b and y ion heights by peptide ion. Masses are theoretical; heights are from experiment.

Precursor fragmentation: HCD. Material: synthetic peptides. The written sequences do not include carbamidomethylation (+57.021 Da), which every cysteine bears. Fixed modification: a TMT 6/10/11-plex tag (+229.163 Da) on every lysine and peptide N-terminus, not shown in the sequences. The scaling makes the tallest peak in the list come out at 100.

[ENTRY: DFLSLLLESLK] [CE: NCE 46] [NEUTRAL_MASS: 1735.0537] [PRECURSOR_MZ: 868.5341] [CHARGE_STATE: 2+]
345.197   100 = b1
376.276   42 = y1
489.360   11 = y2
492.266   56 = b2
576.392   15 = y3
605.350   40 = b3
692.382   56 = b4
705.434   7 = y4
805.466   27 = b5
818.518   5 = y5
918.550   13 = b6
931.603   2 = y6
1031.634   2 = b7

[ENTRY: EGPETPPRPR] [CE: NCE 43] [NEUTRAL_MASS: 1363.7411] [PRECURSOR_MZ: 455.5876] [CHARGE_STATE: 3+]
175.119   18 = y1
263.166   8 = y4(2+)
272.172   25 = y2
311.693   42 = y5(2+)
359.213   26 = b1
362.217   21 = y6(2+)
416.234   100 = b2
428.273   2 = y3
475.264   5 = y8(2+)
503.775   14 = y9(2+)
513.287   5 = b3
525.326   14 = y4
595.822   2 = b9(2+)
622.378   14 = y5
642.330   31 = b4
723.426   2 = y6
743.377   5 = b5

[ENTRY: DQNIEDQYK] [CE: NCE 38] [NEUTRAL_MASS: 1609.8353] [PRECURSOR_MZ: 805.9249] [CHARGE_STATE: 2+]
345.197   100 = b1
376.276   66 = y1
473.256   34 = b2
539.339   34 = y2
587.299   61 = b3
667.398   66 = y3
700.383   27 = b4
782.425   25 = y4
829.425   25 = b5
911.467   27 = y5
944.452   64 = b6
1024.551   10 = y6
1072.511   19 = b7
1138.594   8 = y7
1235.574   7 = b8
1266.653   10 = y8

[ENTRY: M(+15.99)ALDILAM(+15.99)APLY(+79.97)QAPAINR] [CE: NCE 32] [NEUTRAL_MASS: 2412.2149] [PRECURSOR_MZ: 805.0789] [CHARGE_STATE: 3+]
175.119   5 = y1
289.162   12 = y2
377.206   1 = b1
402.246   4 = y3
448.243   1 = b2
473.283   3 = y4
563.276   2 = y9(2+)
570.336   50 = y5
611.803   100 = y10(2+)
641.373   18 = y6
647.321   13 = y11(2+)
676.354   21 = b4
769.432   14 = y7
789.438   39 = b5
902.522   22 = b6
973.559   18 = b7
1012.461   18 = y8
1120.594   13 = b8
1125.545   6 = y9
1191.631   16 = b9
1222.598   35 = y10
1293.635   6 = y11
1440.671   1 = y12

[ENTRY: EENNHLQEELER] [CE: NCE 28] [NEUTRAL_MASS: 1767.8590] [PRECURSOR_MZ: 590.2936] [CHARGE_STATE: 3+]
175.119   17 = y1
304.162   2 = y2
359.213   2 = b1
417.246   6 = y3
427.204   100 = b5(2+)
458.740   4 = y7(2+)
483.746   38 = b6(2+)
488.255   4 = b2
527.270   12 = y8(2+)
546.288   8 = y4
547.775   19 = b7(2+)
602.298   5 = b3
612.296   8 = b8(2+)
641.313   2 = y10(2+)
675.331   14 = y5
676.818   8 = b9(2+)
716.341   24 = b4
733.360   3 = b10(2+)
797.881   5 = b11(2+)
803.389   34 = y6
853.400   5 = b5
916.473   18 = y7

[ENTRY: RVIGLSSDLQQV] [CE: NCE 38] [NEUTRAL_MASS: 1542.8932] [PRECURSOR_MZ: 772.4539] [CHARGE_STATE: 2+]
118.086   3 = y1
246.145   5 = y2
374.203   1 = y3
386.271   6 = b1
428.284   2 = b6(2+)
471.800   2 = b7(2+)
485.340   2 = b2
529.314   100 = b8(2+)
585.856   15 = b9(2+)
598.424   3 = b3
649.885   25 = b10(2+)
655.445   3 = b4
713.914   8 = b11(2+)
768.529   3 = b5
855.561   1 = b6
942.593   1 = b7
1057.620   39 = b8
1170.704   8 = b9
1298.763   7 = b10

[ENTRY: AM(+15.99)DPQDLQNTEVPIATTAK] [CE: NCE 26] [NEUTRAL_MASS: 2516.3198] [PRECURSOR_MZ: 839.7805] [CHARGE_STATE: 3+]
376.276   18 = y1
447.313   17 = y2
465.795   25 = y7(2+)
515.329   10 = y8(2+)
548.361   9 = y3
563.270   9 = b3
649.408   23 = y4
720.445   16 = y5
788.381   11 = b5
807.967   41 = y13(2+)
903.408   17 = b6
930.582   100 = y7
1016.492   20 = b7
1029.651   11 = y8
1144.551   20 = b8
1488.684   9 = b11
1587.752   8 = b12

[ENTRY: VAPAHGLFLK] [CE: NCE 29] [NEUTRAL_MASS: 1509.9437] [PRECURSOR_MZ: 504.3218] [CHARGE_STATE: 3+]
318.718   2 = y3(2+)
329.239   2 = b1
353.216   38 = b5(2+)
376.276   24 = y1
381.727   100 = b6(2+)
400.276   5 = b2
438.269   43 = b7(2+)
472.300   12 = y6(2+)
489.360   32 = y2
497.328   1 = b3
511.803   25 = b8(2+)
556.345   2 = y8(2+)
568.366   55 = b4
591.863   2 = y9(2+)
636.428   51 = y3
705.424   4 = b5
749.512   16 = y4
762.446   1 = b6
806.534   39 = y5

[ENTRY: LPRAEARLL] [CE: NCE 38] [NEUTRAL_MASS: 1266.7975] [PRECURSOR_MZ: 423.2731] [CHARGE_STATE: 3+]
132.102   18 = y1
245.186   7 = y2
298.708   26 = b3(2+)
334.226   3 = b4(2+)
343.254   100 = b1
398.748   34 = b5(2+)
401.287   4 = y3
414.756   1 = y7(2+)
434.266   20 = b6(2+)
463.283   26 = y8(2+)
472.324   31 = y4
601.367   12 = y5
672.404   17 = y6
796.488   1 = b5
867.525   1 = b6

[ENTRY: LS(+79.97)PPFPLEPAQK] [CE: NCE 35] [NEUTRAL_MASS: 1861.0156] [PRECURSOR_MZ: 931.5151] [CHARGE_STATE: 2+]
343.254   33 = b1
376.276   33 = y1
504.334   13 = y2
506.305   3 = y7(2+)
510.253   19 = b2
575.371   4 = y3
672.424   100 = y4
676.892   30 = y10(2+)
801.467   14 = y5
851.427   6 = b5
914.551   3 = y6
1011.604   48 = y7
1158.672   8 = y8
1190.606   4 = b8
1255.725   15 = y9
1352.778   53 = y10

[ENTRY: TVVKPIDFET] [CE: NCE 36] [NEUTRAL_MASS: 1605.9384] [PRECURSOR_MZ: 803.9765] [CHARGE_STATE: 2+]
331.218   14 = b1
430.286   16 = b2
492.336   1 = b5(2+)
529.355   19 = b3
548.878   11 = b6(2+)
606.392   100 = b7(2+)
679.926   13 = b8(2+)
721.340   5 = y6
744.447   26 = b9(2+)
886.613   7 = b4
1078.598   9 = y7
1177.667   5 = y8
1211.776   2 = b7
1276.735   4 = y9

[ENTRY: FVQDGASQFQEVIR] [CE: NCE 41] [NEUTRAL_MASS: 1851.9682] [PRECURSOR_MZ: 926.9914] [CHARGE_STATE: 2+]
175.119   68 = y1
288.203   10 = y2
377.239   100 = b1
387.271   23 = y3
476.307   37 = b2
516.314   8 = y4
604.366   19 = b3
644.373   7 = y5
719.393   39 = b4
776.414   25 = b5
791.441   8 = y6
847.451   24 = b6
919.500   4 = y7
934.483   12 = b7
1006.532   5 = y8
1062.542   13 = b8
1077.569   3 = y9
1134.590   49 = y10
1209.610   4 = b9
1249.617   7 = y11
1337.669   2 = b10
1377.676   6 = y12
1476.744   4 = y13